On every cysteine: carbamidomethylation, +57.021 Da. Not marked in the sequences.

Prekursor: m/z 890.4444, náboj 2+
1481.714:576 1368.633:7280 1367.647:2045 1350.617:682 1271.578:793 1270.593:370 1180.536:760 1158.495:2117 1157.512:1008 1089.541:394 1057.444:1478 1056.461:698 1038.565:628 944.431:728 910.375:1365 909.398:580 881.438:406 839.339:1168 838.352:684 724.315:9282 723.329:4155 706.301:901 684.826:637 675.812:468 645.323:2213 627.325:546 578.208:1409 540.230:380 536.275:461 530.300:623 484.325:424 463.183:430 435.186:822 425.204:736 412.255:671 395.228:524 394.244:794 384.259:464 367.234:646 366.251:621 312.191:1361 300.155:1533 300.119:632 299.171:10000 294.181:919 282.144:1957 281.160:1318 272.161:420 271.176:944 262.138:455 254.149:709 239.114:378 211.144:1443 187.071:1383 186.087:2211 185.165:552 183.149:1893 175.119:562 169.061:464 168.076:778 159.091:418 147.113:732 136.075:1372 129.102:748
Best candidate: QGLLPLTFADPSDYN[Deamidated]K [very high]
Modified residues: deamidation on N15
Formula: C81H122N18O27
Calculated monoisotopic mass: 1778.8727 Da
Intensity explained: 78%
Bond coverage: 13 of 15
Protein: Aconitate hydratase, mitochondrial (Aco2, Q99KI0)
Residues: 702-717
Taxon: Mus musculus
Order taken from the database: Q1-G2, P11-S12
Ions assigned:
1481.714:576 [y13] 1368.633:7280 [y12] 1367.647:2045 [?] 1350.617:682 [y12-H2O] 1271.578:793 [y11] 1270.593:370 [?] 1180.536:760 [?] 1158.495:2117 [y10] 1157.512:1008 [?] 1089.541:394 [?] 1057.444:1478 [y9] 1056.461:698 [?] 1038.565:628 [b10-H2O] 944.431:728 [?] 910.375:1365 [y8] 909.398:580 [?] 881.438:406 [parent-H2O++] 839.339:1168 [y7] 838.352:684 [?] 724.315:9282 [y6] 723.329:4155 [?] 706.301:901 [y6-H2O] 684.826:637 [y12++] 675.812:468 [y12-H2O++] 645.323:2213 [internal PLTFAD] 627.325:546 [?] 578.208:1409 [internal PSDYN[Deamidated]] 540.230:380 [y4] 536.275:461 [?] 530.300:623 [internal PLTFA] 484.325:424 [?] 463.183:430 [internal PSDY] 435.186:822 [internal TFAD] 425.204:736 [y3] 412.255:671 [b4] 395.228:524 [b4-NH3] 394.244:794 [b4-H2O] 384.259:464 [a4] 367.234:646 [?] 366.251:621 [?] 312.191:1361 [internal PLT] 300.155:1533 [?] 300.119:632 [internal DPS] 299.171:10000 [b3] 294.181:919 [internal PLT-H2O] 282.144:1957 [b3-NH3] 281.160:1318 [b3-H2O] 272.161:420 [?] 271.176:944 [a3] 262.138:455 [y2] 254.149:709 [?] 239.114:378 [?] 211.144:1443 [internal LP] 187.071:1383 [internal AD] 186.087:2211 [b2] 185.165:552 [?] 183.149:1893 [internal LP-CO] 175.119:562 [?] 169.061:464 [b2-NH3] 168.076:778 [b2-H2O] 159.091:418 [?] 147.113:732 [y1] 136.075:1372 [Imm-Y] 129.102:748 [y1-H2O]

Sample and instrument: Source organism: Mus musculus. Sample details: genotype: wild type. The proteins underwent trypsin digestion. MS2 spectra: HCD, acquired on Q Exactive Plus.